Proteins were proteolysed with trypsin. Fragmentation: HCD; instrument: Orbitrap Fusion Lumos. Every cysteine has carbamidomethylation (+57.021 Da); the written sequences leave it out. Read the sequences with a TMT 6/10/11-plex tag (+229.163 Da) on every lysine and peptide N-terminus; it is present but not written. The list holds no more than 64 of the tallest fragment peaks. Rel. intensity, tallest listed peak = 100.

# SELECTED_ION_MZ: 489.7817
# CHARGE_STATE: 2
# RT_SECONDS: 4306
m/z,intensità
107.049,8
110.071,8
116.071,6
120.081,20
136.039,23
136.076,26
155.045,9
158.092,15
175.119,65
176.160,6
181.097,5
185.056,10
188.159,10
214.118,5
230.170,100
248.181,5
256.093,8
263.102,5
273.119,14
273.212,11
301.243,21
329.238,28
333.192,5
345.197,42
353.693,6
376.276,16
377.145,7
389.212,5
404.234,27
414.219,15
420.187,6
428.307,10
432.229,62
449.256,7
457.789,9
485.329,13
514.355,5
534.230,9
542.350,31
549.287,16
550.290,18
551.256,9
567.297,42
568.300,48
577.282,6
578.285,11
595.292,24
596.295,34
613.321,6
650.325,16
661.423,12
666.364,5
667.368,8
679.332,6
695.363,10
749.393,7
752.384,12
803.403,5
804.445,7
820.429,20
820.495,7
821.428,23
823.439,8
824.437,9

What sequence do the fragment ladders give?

Given a precursor m/z of 489.7817 and a charge of 2+, the neutral mass equals 977.549 Da.

y fragments, read from the C-terminus, starting with one water and one proton (19.018):
y1 175.119: +156.101 = R
y(n) 551.256: +376.137 = an open gap
y(n) 650.325: +99.069 = V
End of the y ladder to MH+: 328.23 = V with the terminal +229.16

b series, N-terminal end first, starting from the mass of a proton (1.007):
b1 329.238: +328.231 = V with the terminal +229.16
b2 428.307: +99.069 = V
b3 485.329: +57.022 = G
b4 542.350: +57.021 = G
b6 804.445: +262.095 = possibly D + F, or M + M
Spacing between the final b ion and MH+ minus water: 156.10 = R

The steps fix VVGG(262.095 Da)R, where a mass stands for residues that they leave open.

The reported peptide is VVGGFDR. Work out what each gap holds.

Gap 262.095 -> FD (262.095)
Whole peptide: calculated 977.550 Da, measured 977.549.

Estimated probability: 98%
Identified fragments: whole tag 230.170; y1 175.119; b4 542.350; b1 329.238; a1 301.243; immonium F 120.081; y6 650.325; y1-NH3 158.092; y2-NH3 273.119; b3 485.329; b2 428.307; y5-NH3 534.230; y5 551.256; GGFD internal 377.145; b6 804.445; y3-NH3 420.187; a4 514.355; VGG internal 214.118